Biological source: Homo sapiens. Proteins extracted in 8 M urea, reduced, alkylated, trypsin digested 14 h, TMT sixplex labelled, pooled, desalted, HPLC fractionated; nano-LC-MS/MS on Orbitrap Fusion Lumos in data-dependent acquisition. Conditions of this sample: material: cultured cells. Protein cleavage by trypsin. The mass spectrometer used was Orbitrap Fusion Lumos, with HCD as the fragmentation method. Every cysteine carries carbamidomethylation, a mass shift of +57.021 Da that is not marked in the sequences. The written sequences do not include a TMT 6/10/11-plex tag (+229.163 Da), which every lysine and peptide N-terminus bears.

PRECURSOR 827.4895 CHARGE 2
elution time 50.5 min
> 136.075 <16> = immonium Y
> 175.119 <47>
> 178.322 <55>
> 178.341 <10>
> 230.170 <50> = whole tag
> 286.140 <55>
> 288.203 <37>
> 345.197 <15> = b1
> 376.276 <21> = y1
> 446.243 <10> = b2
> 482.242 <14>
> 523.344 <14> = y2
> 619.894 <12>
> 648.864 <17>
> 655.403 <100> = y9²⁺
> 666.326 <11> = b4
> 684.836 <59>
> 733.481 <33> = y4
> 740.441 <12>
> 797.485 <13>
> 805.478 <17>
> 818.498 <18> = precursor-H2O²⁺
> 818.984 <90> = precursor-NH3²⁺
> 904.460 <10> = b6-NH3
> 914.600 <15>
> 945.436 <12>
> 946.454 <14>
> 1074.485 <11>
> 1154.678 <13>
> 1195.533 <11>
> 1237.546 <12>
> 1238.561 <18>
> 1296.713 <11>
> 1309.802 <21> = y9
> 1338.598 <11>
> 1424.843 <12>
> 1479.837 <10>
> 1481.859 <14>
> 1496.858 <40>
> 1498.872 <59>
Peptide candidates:
* DTYGVRPLFK [almost certain]
PTMs: only the fixed ones | Molecular formula: C72[13C]8H126N16[15N]2O19 | Theoretical neutral mass: 1652.9656 Da | Matched intensity: 40% | Cleavages seen: 6 of 9 | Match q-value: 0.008 | Organism: Homo sapiens | Measured neutral mass: 1652.964 Da